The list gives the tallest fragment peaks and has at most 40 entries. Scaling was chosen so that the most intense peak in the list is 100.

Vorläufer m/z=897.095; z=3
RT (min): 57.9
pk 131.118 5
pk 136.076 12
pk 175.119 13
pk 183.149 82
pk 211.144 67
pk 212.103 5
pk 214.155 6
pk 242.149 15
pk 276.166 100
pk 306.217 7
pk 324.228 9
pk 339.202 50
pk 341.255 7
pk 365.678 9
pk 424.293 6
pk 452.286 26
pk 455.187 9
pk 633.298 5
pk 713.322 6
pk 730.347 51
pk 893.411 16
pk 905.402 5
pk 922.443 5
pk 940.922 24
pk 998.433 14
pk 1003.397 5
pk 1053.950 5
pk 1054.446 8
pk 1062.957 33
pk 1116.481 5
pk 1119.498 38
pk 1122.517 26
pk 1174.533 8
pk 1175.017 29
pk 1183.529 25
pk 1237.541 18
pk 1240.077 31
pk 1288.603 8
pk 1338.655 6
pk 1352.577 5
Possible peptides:
1. LPLQIEDATRAEDDTQYPNQDTR, 99%
PTMs: none | Chemical formula: C112H177N33O44 | Share of listed intensity explained: 96% | Cleavages seen: 16 of 22 | Protein match: aspartate--tRNA ligase (PTSG_04498, F2U8R0) | Position in protein: 191-213 | Measured neutral mass: 2688.263 Da | Order not shown by the fragments: T9-E12, T15-Q16, N19-D21
Assignments:
mz,ion
136.08,immonium Y
175.12,y_1
183.15,a_2
211.14,b_2
212.10,internal PN
214.16,internal LQ-CO
242.15,internal LQ
276.17,y_2
306.22,b_3-H2O
324.23,b_3
339.20,internal PLQ
365.68,y_6++
424.29,a_4
452.29,b_4
455.19,internal PNQD
633.30,y_5
713.32,y_6-NH3
730.35,y_6
893.41,y_7
905.40,y_15++
940.92,y_16++
998.43,y_17++
1053.95,y_18-H2O++
1054.45,y_18-NH3++
1062.96,y_18++
1119.50,y_19++
1122.52,y_9
1174.53,y_20-H2O++
1175.02,y_20-NH3++
1183.53,y_20++
1237.54,y_10
1240.08,y_21++
1288.60,y_22++
1352.58,y_11

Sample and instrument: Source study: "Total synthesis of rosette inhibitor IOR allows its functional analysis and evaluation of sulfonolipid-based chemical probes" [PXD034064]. The proteins had been digested by trypsin.